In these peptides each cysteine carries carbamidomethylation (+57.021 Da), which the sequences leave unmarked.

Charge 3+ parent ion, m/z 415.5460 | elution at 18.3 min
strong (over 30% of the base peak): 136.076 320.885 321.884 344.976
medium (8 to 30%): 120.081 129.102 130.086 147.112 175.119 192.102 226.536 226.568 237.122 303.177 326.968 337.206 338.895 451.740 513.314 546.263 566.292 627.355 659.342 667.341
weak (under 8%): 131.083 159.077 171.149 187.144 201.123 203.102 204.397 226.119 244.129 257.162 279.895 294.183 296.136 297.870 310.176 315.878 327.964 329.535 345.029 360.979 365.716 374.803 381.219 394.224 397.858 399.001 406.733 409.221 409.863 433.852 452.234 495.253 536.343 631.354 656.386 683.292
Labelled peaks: 175.119 is y1; 303.177 is y2; 394.224 is y6²⁺; 451.740 is y7²⁺; 546.263 is y4; 659.342 is y5
Peptide: NDLDKINEQR (90%)
Molecular formula: C50H85N17O20 | Theoretical neutral mass: 1243.6157 Da | Error: +0.4 ppm | Share of listed intensity explained: 9% | Stretches of unproven order: N1-L3, N7-E8

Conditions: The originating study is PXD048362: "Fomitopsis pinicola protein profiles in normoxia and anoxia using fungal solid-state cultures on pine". The sample comes from Fomitopsis pinicola. Proteins run briefly into SDS-PAGE, excised as a single band, trypsin digested; peptides analysed by LC-MS/MS on an Orbitrap (Q-Exactive HF / Exploris 480). Digestion enzyme: trypsin. The data come from Orbitrap Exploris 480.